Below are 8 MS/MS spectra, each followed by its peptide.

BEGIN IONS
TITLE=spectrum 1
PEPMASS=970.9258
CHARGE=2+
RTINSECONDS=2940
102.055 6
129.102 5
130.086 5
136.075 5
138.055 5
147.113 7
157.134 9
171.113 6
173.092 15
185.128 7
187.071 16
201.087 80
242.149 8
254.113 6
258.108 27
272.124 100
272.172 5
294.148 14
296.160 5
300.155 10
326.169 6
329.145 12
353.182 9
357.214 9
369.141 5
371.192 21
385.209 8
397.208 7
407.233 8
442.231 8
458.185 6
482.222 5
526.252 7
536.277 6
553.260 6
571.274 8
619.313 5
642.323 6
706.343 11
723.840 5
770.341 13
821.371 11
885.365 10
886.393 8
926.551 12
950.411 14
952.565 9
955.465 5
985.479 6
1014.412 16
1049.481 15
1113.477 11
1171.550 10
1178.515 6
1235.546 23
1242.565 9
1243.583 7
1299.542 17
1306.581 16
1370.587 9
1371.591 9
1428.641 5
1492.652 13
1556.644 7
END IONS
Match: AEALGEAGEVEDSM[Oxidation]ELM[Oxidation]K
Match confidence: 99%
Calculated mass: 1939.8391 Da
Intensity explained: 78%
Peak labels:
| m/z | ion |
|---|---|
| 147.113 | y1 |
| 294.148 | y2 |
| 407.233 | y3 |
| 536.277 | y4 |
| 770.341 | y6 |
| 885.365 | y7 |
| 1014.412 | y8 |
| 1113.477 | y9 |
| 1299.542 | y11 |
| 1370.587 | y12 |
| 1556.644 | y14 |
| 201.087 | b2 |
| 272.124 | b3 |
| 385.209 | b4 |
| 442.231 | b5 |
| 571.274 | b6 |
| 129.102 | y1-H2O |
| 130.086 | y1-NH3 |
| 619.313 | y5-CH4SO |
| 706.343 | y6-CH4SO |
| 821.371 | y7-CH4SO |
| 950.411 | y8-CH4SO |
| 1049.481 | y9-CH4SO |
| 1235.546 | y11-CH4SO |
| 1306.581 | y12-CH4SO |
| 1492.652 | y14-CH4SO |
| 254.113 | b3-H2O |
| 553.260 | b6-H2O |
| 173.092 | a2 |
| 357.214 | a4 |
| 157.134 | int(AL-CO) |
| 171.113 | int(LG) |
| 185.128 | int(AL) |
| 187.071 | int(GE) |
| 242.149 | int(ALG) |
| 258.108 | int(GEA) |
| 300.155 | int(LGE) |
| 371.192 | int(EALG) |
| 102.055 | immonium E |
| 1371.591 | y12 13C |

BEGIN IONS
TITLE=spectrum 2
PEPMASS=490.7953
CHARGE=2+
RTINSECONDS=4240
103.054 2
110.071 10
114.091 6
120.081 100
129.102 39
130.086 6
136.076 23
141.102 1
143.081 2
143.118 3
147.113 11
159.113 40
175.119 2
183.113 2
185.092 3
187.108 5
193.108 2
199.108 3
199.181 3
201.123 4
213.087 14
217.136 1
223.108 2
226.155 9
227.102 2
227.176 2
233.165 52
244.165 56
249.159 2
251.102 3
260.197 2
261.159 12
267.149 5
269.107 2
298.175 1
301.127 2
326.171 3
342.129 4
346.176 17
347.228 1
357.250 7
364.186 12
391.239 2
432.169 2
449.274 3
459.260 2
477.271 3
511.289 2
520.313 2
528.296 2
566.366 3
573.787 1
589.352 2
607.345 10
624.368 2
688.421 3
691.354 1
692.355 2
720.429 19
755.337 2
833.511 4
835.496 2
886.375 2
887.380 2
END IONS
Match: FLLSYLPK
Match confidence: 99%
Calculated mass: 979.5743 Da
Intensity explained: 72%
Peak labels:
| m/z | ion |
|---|---|
| 147.113 | y1 |
| 244.165 | y2 |
| 357.250 | y3 |
| 520.313 | y4 |
| 607.345 | y5 |
| 720.429 | y6 |
| 833.511 | y7 |
| 261.159 | b2 |
| 129.102 | y1-H2O |
| 130.086 | y1-NH3 |
| 226.155 | y2-H2O |
| 233.165 | a2 |
| 183.113 | int(LS-H2O) |
| 199.181 | int(LL-CO) |
| 201.123 | int(LS) |
| 223.108 | int(SY-CO) |
| 227.176 | int(LL) |
| 251.102 | int(SY) |
| 346.176 | int(LSY-H2O) |
| 364.186 | int(LSY) |
| 477.271 | int(LLSY) |
| 120.081 | immonium F |
| 136.076 | immonium Y |

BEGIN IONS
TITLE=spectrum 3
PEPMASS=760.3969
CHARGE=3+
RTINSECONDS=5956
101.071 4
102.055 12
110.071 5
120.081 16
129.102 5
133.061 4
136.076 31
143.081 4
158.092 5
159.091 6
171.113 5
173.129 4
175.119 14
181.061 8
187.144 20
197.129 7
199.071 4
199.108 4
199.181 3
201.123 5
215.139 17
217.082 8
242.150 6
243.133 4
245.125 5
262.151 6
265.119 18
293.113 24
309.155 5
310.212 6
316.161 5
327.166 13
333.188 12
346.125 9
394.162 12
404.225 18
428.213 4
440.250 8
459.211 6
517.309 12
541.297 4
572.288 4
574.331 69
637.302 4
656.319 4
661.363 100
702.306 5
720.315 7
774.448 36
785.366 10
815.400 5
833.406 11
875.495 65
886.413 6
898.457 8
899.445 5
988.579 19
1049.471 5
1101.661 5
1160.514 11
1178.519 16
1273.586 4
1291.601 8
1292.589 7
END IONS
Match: YETPTQLSEELITLSGLAASR
Match confidence: 99%
Calculated mass: 2278.1693 Da
Intensity explained: 87%
Peak labels:
| m/z | ion |
|---|---|
| 175.119 | y1 |
| 262.151 | y2 |
| 333.188 | y3 |
| 404.225 | y4 |
| 517.309 | y5 |
| 574.331 | y6 |
| 661.363 | y7 |
| 774.448 | y8 |
| 875.495 | y9 |
| 988.579 | y10 |
| 1101.661 | y11 |
| 293.113 | b2 |
| 394.162 | b3 |
| 720.315 | b6 |
| 833.406 | b7 |
| 1049.471 | b9 |
| 1178.519 | b10 |
| 1291.601 | b11 |
| 158.092 | y1-NH3 |
| 245.125 | y2-NH3 |
| 316.161 | y3-NH3 |
| 702.306 | b6-H2O |
| 815.400 | b7-H2O |
| 1160.514 | b10-H2O |
| 1273.586 | b11-H2O |
| 265.119 | a2 |
| 143.081 | int(AA) |
| 171.113 | int(GL) |
| 173.129 | int(LS-CO) |
| 187.144 | int(IT-CO) |
| 197.129 | int(IT-H2O) |
| 199.071 | int(SE-H2O) |
| 199.108 | int(TP) |
| 201.123 | int(LS) |
| 215.139 | int(IT) |
| 217.082 | int(SE) |
| 242.150 | int(QL) |
| 243.133 | int(EL) |
| 309.155 | int(PTQ-H2O) |
| 327.166 | int(PTQ) |
| 346.125 | int(SEE) |
| 428.213 | int(TPTQ) |
| 440.250 | int(PTQL) |
| 459.211 | int(LSEE) |
| 101.071 | immonium Q |
| 102.055 | immonium E |
| 136.076 | immonium Y |

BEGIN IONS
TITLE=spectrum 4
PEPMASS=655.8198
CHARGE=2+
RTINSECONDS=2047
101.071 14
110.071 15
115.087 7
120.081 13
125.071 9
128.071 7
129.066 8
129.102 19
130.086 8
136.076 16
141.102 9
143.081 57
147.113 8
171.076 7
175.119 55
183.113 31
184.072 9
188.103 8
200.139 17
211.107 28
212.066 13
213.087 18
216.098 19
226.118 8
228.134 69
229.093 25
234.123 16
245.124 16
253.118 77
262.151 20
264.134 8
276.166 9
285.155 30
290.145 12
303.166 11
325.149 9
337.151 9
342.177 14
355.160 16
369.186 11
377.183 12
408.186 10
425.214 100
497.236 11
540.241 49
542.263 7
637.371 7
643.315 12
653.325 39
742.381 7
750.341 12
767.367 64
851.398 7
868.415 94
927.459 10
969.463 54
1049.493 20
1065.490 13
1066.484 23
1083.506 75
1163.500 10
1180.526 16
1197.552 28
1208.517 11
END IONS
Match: INNTTNLDYSR
Match confidence: 99%
Calculated mass: 1309.6262 Da
Intensity explained: 62%
Peak labels:
| m/z | ion |
|---|---|
| 175.119 | y1 |
| 262.151 | y2 |
| 425.214 | y3 |
| 540.241 | y4 |
| 653.325 | y5 |
| 767.367 | y6 |
| 868.415 | y7 |
| 969.463 | y8 |
| 1083.506 | y9 |
| 1197.552 | y10 |
| 228.134 | b2 |
| 342.177 | b3 |
| 1049.493 | b9 |
| 245.124 | y2-NH3 |
| 408.186 | y3-NH3 |
| 750.341 | y6-NH3 |
| 1065.490 | y9-H2O |
| 1066.484 | y9-NH3 |
| 1180.526 | y10-NH3 |
| 211.107 | b2-NH3 |
| 325.149 | b3-NH3 |
| 200.139 | a2 |
| 188.103 | int(NT-CO) |
| 216.098 | int(NT) |
| 229.093 | int(NN) |
| 136.076 | immonium Y |

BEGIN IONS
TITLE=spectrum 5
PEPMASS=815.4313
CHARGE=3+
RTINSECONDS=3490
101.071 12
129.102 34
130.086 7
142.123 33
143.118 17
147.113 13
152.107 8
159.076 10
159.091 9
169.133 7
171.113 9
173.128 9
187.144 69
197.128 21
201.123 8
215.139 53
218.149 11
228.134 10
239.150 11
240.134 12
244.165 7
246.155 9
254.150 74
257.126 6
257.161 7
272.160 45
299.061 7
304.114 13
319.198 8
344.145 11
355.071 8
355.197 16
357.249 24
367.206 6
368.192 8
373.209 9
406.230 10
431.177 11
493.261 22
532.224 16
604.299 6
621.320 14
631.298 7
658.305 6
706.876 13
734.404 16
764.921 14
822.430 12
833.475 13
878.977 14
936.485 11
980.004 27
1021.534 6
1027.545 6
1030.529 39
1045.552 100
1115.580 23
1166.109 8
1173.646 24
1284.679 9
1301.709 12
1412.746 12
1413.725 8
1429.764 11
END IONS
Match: ITGLTSDLDVQQKPDVLQSSTAK
Match confidence: 99%
Calculated mass: 2443.2806 Da
Intensity explained: 81%
Peak labels:
| m/z | ion |
|---|---|
| 147.113 | y1 |
| 218.149 | y2 |
| 319.198 | y3 |
| 406.230 | y4 |
| 493.261 | y5 |
| 621.320 | y6 |
| 734.404 | y7 |
| 833.475 | y8 |
| 1045.552 | y10 |
| 1173.646 | y11 |
| 1301.709 | y12 |
| 1429.764 | y13 |
| 764.921 | y14^2 |
| 822.430 | y15^2 |
| 878.977 | y16^2 |
| 936.485 | y17^2 |
| 980.004 | y18^2 |
| 1030.529 | y19^2 |
| 1115.580 | y21^2 |
| 1166.109 | y22^2 |
| 215.139 | b2 |
| 272.160 | b3 |
| 129.102 | y1-H2O |
| 130.086 | y1-NH3 |
| 201.123 | y2-NH3 |
| 604.299 | y6-NH3 |
| 1027.545 | y10-H2O |
| 1284.679 | y12-NH3 |
| 1412.746 | y13-NH3 |
| 706.876 | y13-NH3^2 |
| 197.128 | b2-H2O |
| 254.150 | b3-H2O |
| 187.144 | a2 |
| 244.165 | a3 |
| 143.118 | int(GL-CO) |
| 159.076 | int(TG) |
| 171.113 | int(GL) |
| 228.134 | int(VQ) |
| 257.126 | int(QQ) |
| 257.161 | int(QK) |
| 304.114 | int(TSD) |
| 344.145 | int(DLD) |
| 373.209 | int(TGLT) |
| 431.177 | int(SDLD) |
| 101.071 | immonium Q |

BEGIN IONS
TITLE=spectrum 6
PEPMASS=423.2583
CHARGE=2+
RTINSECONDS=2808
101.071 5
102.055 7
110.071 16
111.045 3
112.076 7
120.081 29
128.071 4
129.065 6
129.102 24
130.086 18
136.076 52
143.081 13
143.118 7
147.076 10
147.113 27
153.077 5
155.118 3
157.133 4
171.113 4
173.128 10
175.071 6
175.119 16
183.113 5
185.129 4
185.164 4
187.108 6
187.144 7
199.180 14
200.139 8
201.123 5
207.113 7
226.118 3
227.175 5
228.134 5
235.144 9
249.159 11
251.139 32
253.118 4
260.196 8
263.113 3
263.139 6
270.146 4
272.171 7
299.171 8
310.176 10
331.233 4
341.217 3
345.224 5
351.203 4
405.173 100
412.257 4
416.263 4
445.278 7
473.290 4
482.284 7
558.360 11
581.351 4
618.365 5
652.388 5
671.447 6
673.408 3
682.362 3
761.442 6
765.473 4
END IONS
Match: SSILNAIK
Match confidence: 95%
Alternative assignments: SSLINALK (prob. 5%)
Leucine and isoleucine cannot be told apart here.
Calculated mass: 844.5018 Da
Intensity explained: 19%
Peak labels under the best match:
| m/z | ion |
|---|---|
| 147.113 | y1 |
| 260.196 | y2 |
| 331.233 | y3 |
| 445.278 | y4 |
| 558.360 | y5 |
| 671.447 | y6 |
| 175.071 | b2 |
| 129.102 | y1-H2O |
| 130.086 | y1-NH3 |
| 270.146 | b3-H2O |
| 147.076 | a2 |

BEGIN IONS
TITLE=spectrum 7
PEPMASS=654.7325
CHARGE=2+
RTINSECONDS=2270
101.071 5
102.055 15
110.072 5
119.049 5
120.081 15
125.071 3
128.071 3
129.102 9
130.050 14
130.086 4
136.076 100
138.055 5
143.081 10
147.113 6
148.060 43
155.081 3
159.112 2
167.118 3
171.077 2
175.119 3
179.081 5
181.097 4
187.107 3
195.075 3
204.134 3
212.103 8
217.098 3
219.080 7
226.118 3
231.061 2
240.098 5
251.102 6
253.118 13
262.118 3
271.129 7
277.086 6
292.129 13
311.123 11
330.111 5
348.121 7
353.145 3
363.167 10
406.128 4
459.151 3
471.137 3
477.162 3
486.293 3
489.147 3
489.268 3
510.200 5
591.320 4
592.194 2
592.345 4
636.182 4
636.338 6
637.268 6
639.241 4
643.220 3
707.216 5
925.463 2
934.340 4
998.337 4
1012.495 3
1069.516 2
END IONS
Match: YQAM[Oxidation]EEDDYE
Match confidence: 99%
Calculated mass: 1307.4500 Da
Intensity explained: 57%
Peak labels:
| m/z | ion |
|---|---|
| 148.060 | y1 |
| 311.123 | y2 |
| 292.129 | b2 |
| 363.167 | b3 |
| 510.200 | b4 |
| 639.241 | b5 |
| 998.337 | b8 |
| 130.050 | y1-H2O |
| 934.340 | b8-CH4SO |
| 219.080 | int(AM[Oxidation]) |
| 231.061 | int(DD) |
| 277.086 | int(M[Oxidation]E) |
| 330.111 | int(AM[Oxidation]E-H2O) |
| 348.121 | int(AM[Oxidation]E) |
| 406.128 | int(M[Oxidation]EE) |
| 477.162 | int(AM[Oxidation]EE) |
| 489.147 | int(EEDD) |
| 101.071 | immonium Q |
| 102.055 | immonium E |
| 136.076 | immonium Y |

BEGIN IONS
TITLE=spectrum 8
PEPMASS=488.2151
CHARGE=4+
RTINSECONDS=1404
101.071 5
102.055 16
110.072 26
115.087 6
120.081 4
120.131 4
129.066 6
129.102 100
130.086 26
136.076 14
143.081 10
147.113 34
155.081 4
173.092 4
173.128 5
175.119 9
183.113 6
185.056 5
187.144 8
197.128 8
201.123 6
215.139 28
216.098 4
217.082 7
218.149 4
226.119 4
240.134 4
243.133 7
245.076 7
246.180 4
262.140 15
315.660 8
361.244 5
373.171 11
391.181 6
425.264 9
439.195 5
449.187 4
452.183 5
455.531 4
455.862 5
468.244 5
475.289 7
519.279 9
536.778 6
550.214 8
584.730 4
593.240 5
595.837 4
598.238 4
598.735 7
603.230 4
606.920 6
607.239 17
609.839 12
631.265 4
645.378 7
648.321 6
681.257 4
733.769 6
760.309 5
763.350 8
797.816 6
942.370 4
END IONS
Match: IEIKDEDDDNDEKEDK
Match confidence: 99%
Calculated mass: 1948.8385 Da
Intensity explained: 49%
Peak labels:
| m/z | ion |
|---|---|
| 147.113 | y1 |
| 262.140 | y2 |
| 391.181 | y3 |
| 519.279 | y4 |
| 648.321 | y5 |
| 763.350 | y6 |
| 439.195 | y7^2 |
| 733.769 | y12^2 |
| 797.816 | y13^2 |
| 243.133 | b2 |
| 129.102 | y1-H2O |
| 130.086 | y1-NH3 |
| 373.171 | y3-H2O |
| 315.660 | y5-H2O^2 |
| 603.230 | y10-NH3^2 |
| 215.139 | a2 |
| 102.055 | immonium E |

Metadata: Material from Drosophila melanogaster was analysed. Digestion enzyme: trypsin. Instrument used: Q Exactive. Fragmentation used: HCD.